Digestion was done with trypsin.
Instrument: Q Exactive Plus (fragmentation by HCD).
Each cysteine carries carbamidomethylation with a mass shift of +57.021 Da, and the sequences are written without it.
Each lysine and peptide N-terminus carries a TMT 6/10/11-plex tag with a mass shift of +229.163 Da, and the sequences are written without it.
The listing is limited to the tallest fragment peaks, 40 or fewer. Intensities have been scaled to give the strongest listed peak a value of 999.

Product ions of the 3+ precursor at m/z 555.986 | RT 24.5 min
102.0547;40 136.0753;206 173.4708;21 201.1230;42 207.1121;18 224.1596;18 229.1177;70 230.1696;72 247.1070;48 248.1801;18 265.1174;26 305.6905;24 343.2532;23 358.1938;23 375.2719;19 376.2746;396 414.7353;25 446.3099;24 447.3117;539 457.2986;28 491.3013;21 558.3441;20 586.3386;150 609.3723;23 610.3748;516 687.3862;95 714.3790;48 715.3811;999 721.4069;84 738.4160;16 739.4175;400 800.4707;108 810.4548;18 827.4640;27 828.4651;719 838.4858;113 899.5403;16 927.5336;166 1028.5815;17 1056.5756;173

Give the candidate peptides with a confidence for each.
{"LGGEEIVEYAK": 0.99}

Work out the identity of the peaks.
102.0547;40[imm. E] 136.0753;206[imm. Y] 173.4708;21[?] 201.1230;42[int VE-28] 207.1121;18[?] 224.1596;18[y(2)(2+)] 229.1177;70[int VE] 230.1696;72[tag ion] 247.1070;48[?] 248.1801;18[?] 265.1174;26[?] 305.6905;24[y(3)(2+)] 343.2532;23[b(1)] 358.1938;23[?] 375.2719;19[?] 376.2746;396[y(1)] 414.7353;25[?] 446.3099;24[?] 447.3117;539[y(2)] 457.2986;28[b(3)] 491.3013;21[?] 558.3441;20[a(4)] 586.3386;150[b(4)] 609.3723;23[?] 610.3748;516[y(3)] 687.3862;95[a(5)] 714.3790;48[?] 715.3811;999[b(5)] 721.4069;84[y(4)-18] 738.4160;16[?] 739.4175;400[y(4)] 800.4707;108[a(6)] 810.4548;18[b(6)-18] 827.4640;27[?] 828.4651;719[b(6)] 838.4858;113[y(5)] 899.5403;16[a(7)] 927.5336;166[b(7)] 1028.5815;17[a(8)] 1056.5756;173[b(8)]

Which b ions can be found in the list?
b1, b3, b4, b5, b6, b7 and b8.